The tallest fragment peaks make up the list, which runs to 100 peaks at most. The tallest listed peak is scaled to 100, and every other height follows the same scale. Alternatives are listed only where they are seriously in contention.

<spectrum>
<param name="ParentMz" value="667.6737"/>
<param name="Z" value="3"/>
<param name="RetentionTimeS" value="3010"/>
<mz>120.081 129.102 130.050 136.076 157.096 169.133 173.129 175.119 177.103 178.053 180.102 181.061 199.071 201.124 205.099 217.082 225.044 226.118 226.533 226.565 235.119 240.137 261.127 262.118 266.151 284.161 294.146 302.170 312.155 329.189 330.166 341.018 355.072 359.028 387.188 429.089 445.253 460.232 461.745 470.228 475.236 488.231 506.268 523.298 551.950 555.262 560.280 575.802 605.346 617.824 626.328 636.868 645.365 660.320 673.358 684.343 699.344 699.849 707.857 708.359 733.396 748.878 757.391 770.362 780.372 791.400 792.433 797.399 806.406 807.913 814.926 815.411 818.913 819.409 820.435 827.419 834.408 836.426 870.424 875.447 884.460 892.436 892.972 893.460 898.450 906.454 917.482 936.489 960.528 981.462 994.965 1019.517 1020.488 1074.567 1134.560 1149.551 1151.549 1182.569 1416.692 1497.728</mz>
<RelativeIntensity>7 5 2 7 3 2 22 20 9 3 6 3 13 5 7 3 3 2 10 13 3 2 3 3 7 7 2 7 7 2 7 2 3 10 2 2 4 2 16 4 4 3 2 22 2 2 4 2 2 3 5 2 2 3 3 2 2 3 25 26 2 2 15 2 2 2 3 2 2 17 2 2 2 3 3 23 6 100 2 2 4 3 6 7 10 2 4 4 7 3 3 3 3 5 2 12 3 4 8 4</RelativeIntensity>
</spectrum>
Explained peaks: 175.119: y(1) | 523.298: y(4) | 461.745: y(7)²⁺ | 575.802: y(9)²⁺ | 626.328: y(10)²⁺ | 707.857: y(11)²⁺ | 757.391: y(12)²⁺ | 807.913: y(13)²⁺ | 836.426: y(14)²⁺ | 892.972: y(15)²⁺ | 936.489: y(16)²⁺ | 130.050: b(1) | 217.082: b(2) | 330.166: b(3) | 387.188: b(4) | 488.231: b(5) | 506.268: y(4)-NH3 | 1020.488: y(8)-NH3 | 699.344: y(11)-NH3²⁺ | 748.878: y(12)-NH3²⁺ | 827.419: y(14)-H2O²⁺ | 884.460: y(15)-NH3²⁺ | 199.071: b(2)-H2O | 312.155: b(3)-H2O | 470.228: b(5)-H2O | 302.170: a(3) | 173.129: internal SI-CO | 201.124: internal SI | 136.076: imm Y | 699.849: y(11)-NH3²⁺ 13C | 708.359: y(11)²⁺ 13C
Peptide matches:
1. (+42.01)-SSIGTVYTIDRQDYGKR, probability 99%
Mods: acetylation on the N-terminus
Error: +1.5 ppm
Bond coverage: 11 of 16
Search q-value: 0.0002
Probable co-eluting peptide: IM(+15.99)NPAFSAAQLR [z=2] - 261.127: b(2) | 645.365: y(6) | 792.433: y(7) | 960.528: y(9) | 1074.567: y(10)

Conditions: Sample organism: Fomitopsis pinicola. The digestion used trypsin. Tandem mass spectra were obtained on Orbitrap Exploris 480.